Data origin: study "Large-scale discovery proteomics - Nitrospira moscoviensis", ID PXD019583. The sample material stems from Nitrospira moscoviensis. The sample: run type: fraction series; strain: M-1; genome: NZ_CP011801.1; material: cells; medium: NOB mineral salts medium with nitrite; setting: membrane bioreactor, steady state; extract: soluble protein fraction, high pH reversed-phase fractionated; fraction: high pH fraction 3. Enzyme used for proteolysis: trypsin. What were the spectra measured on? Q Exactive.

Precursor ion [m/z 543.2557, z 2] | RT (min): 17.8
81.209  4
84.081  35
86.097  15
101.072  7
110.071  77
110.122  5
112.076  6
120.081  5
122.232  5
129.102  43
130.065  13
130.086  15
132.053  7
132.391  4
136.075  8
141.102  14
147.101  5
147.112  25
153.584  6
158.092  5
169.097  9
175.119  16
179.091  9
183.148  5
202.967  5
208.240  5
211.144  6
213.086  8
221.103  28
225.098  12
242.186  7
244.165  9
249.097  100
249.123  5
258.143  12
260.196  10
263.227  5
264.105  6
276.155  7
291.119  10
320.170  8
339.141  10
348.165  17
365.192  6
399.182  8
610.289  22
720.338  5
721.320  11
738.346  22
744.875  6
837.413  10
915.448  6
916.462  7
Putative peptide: [-17.0265]-QHVQGAGSYR
P(correct): 90%
Also possible: none in contention
PTMs: cyclisation to pyroglutamate on the N-terminus
Chemical formula: C46H68N16O15
Monoisotopic mass: 1084.5050 Da
Error: -7.5 ppm
Bonds covered: 4 of 9
Source protein: Squalene--hopene cyclase (shc, A0A0K2G895)
Location: 713-722
Protein's organism: Nitrospira moscoviensis
What each peak is:
110.071 H immonium
136.075 Y immonium
158.092 y1-NH3
175.119 y1
221.103 a2
249.097 b2
320.170 a3
348.165 b3
365.192 internal HVQ
610.289 y6
720.338 y7-H2O
721.320 y7-NH3
738.346 y7
837.413 y8